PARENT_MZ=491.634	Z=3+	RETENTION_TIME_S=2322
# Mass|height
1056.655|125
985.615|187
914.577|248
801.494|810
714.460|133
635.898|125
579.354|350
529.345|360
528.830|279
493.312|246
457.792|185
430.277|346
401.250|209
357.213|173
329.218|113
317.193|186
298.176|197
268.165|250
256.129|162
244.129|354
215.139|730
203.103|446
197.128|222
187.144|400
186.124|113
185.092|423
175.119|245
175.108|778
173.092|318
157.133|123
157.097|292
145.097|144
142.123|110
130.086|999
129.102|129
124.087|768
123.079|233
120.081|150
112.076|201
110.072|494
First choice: TTLTAAISK[+57.0215]VLAAR
P(correct): 0.75
Other possibilities: something else, 0.25
Assignments: 145.097 -> internal-TA-CO; 173.092 -> internal-TA; 175.108 -> a2; 175.119 -> y1; 185.092 -> b2-H2O; 187.144 -> internal-TL-CO; 197.128 -> internal-TL-H2O; 203.103 -> b2; 215.139 -> internal-TL; 244.129 -> internal-TAA; 298.176 -> b3-H2O; 317.193 -> y3; 357.213 -> internal-LTAA; 401.250 -> y7(2+); 430.277 -> y4; 457.792 -> y8(2+); 493.312 -> y9(2+); 528.830 -> y10(2+); 529.345 -> y5; 579.354 -> y11(2+); 635.898 -> y12(2+); 714.460 -> y6; 801.494 -> y7; 914.577 -> y8; 985.615 -> y9; 1056.655 -> y10

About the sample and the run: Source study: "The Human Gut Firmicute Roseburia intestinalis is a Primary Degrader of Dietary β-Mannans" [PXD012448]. Sample: Roseburia intestinalis L1-82. Experimental condition: strain: L1-82; genome: PRJNA30005; medium: YCFA with 0.5% acetylated galactoglucomannan; time: mid-exponential phase. Enzyme used for proteolysis: trypsin. Mass spectrometer: Q Exactive. Fragmentation method: HCD.